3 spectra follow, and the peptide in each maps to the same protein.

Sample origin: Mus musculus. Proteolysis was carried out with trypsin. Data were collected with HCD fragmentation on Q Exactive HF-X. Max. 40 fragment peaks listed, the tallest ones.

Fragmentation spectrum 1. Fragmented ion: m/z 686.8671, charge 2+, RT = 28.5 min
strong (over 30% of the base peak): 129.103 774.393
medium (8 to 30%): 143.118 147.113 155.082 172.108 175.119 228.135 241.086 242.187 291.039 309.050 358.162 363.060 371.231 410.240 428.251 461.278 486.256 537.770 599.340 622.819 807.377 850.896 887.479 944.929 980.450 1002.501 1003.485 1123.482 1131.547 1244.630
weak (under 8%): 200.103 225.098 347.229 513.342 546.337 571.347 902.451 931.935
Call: KLEDLPENMRK - 99%
Assigned peaks: 129.103 y1-H2O, 147.113 y1, 242.187 b2, 358.162 internal-LED, 371.231 b3, 486.256 b4, 571.347 a5, 599.340 b5, 622.819 y10++, 774.393 y6, 887.479 y7, 1002.501 y8, 1131.547 y9, 1244.630 y10

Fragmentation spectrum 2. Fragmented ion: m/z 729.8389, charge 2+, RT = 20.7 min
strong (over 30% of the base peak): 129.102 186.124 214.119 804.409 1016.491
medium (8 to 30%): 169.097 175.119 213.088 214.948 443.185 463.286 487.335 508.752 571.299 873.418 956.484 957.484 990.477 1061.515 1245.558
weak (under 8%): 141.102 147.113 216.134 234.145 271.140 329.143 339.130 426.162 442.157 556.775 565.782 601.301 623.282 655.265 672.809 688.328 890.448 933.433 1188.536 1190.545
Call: NVGGDPDPEDTKSK - 99%
Assigned peaks: 129.102 y1-H2O, 147.113 y1, 186.124 a2, 213.088 internal-DP, 214.119 b2, 216.134 y2-H2O, 234.145 y2, 271.140 b3, 329.143 internal-VGGD, 426.162 b5-NH3, 443.185 b5, 463.286 y4, 508.752 y9++, 623.282 y12++, 655.265 b7, 672.809 y13++, 804.409 y7, 1016.491 y9, 1188.536 y11, 1245.558 y12

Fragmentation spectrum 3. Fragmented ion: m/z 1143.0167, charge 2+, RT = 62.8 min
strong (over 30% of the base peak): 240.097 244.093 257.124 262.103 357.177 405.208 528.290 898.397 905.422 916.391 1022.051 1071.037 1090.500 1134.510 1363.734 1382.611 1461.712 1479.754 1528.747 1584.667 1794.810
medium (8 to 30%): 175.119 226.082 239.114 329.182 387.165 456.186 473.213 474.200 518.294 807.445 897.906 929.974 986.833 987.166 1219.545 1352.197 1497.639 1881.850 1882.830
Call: QQFSPLSDYEGQEEELNGSK - 99%
Assigned peaks: 239.114 b2-H2O, 240.097 b2-NH3, 257.124 b2, 357.177 internal-ELN, 387.165 b3-NH3, 405.208 y4, 473.213 b4-H2O, 474.200 b4-NH3, 518.294 y5, 897.906 y16++, 905.422 y8, 1090.500 y10, 1134.510 p-NH3++, 1219.545 y11, 1382.611 y12, 1497.639 y13, 1584.667 y14, 1794.810 y16, 1881.850 y17

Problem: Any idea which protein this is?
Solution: Protein TASOR (Tasor, Q69ZR9).